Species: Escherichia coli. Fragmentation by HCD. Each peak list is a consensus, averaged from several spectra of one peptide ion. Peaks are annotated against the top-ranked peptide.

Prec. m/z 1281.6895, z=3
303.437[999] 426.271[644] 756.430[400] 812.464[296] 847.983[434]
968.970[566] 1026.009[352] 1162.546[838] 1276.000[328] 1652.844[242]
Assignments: 426.27 is b4 | 812.46 is b15^2+ | 847.98 is b16^2+ | 968.97 is y17^2+ | 1162.55 is y10 | 1276.00 is prec-17^3+ | 1652.84 is y30^2+
Hits: {"VINVINGKTDTLLEIAVLPLDSYAKPDIEANYQGR": 0.60, "anything else": 0.40}